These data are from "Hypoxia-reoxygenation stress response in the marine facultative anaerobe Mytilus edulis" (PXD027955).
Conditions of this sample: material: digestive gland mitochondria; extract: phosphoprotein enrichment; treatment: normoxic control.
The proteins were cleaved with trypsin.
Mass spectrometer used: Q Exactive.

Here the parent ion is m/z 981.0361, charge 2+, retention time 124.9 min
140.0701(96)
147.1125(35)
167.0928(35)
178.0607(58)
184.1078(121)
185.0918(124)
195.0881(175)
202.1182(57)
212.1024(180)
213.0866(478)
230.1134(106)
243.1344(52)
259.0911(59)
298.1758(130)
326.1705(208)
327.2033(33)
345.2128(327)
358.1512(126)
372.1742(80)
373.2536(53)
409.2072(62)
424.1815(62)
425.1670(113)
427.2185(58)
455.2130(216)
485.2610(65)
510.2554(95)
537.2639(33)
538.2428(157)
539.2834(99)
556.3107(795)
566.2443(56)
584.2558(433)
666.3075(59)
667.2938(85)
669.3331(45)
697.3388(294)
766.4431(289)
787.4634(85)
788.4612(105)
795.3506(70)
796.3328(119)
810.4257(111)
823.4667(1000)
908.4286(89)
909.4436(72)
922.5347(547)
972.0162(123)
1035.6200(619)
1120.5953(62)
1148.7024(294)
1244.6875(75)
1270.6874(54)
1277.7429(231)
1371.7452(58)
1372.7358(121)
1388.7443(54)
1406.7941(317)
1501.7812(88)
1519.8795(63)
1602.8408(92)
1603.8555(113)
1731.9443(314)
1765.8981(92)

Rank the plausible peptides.
QTPDIEEIIVGPLPNPTK
Confidence in the match: 0.99

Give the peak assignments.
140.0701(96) [n/a]
147.1125(35) [y1]
167.0928(35) [n/a]
178.0607(58) [n/a]
184.1078(121) [n/a]
185.0918(124) [n/a]
195.0881(175) [n/a]
202.1182(57) [a2]
212.1024(180) [b2-H2O]
213.0866(478) [b2-NH3]
230.1134(106) [b2]
243.1344(52) [internal IE]
259.0911(59) [internal EE]
298.1758(130) [n/a]
326.1705(208) [internal PDI]
327.2033(33) [y3-H2O]
345.2128(327) [y3]
358.1512(126) [n/a]
372.1742(80) [internal IEE]
373.2536(53) [n/a]
409.2072(62) [n/a]
424.1815(62) [b4-H2O]
425.1670(113) [b4-NH3]
427.2185(58) [internal TPDI]
455.2130(216) [internal PDIE]
485.2610(65) [internal IEEI]
510.2554(95) [n/a]
537.2639(33) [b5-H2O]
538.2428(157) [n/a]
539.2834(99) [y5-NH3]
556.3107(795) [y5]
566.2443(56) [n/a]
584.2558(433) [internal PDIEE]
666.3075(59) [b6-H2O]
667.2938(85) [b6-NH3]
669.3331(45) [n/a]
697.3388(294) [internal PDIEEI]
766.4431(289) [y7]
787.4634(85) [n/a]
788.4612(105) [n/a]
795.3506(70) [b7-H2O]
796.3328(119) [b7-NH3]
810.4257(111) [n/a]
823.4667(1000) [y8]
908.4286(89) [b8-H2O]
909.4436(72) [n/a]
922.5347(547) [y9]
972.0162(123) [n/a]
1035.6200(619) [y10]
1120.5953(62) [b10-H2O]
1148.7024(294) [y11]
1244.6875(75) [n/a]
1270.6874(54) [n/a]
1277.7429(231) [y12]
1371.7452(58) [n/a]
1372.7358(121) [n/a]
1388.7443(54) [n/a]
1406.7941(317) [y13]
1501.7812(88) [n/a]
1519.8795(63) [y14]
1602.8408(92) [n/a]
1603.8555(113) [n/a]
1731.9443(314) [y16]
1765.8981(92) [n/a]
Probable co-eluting peptide: GHYTEGAELVDSVLDVVR [z=2] - b2 195.0881, b3 358.1512, y3 373.2536, y7 787.4634, y13 1371.7452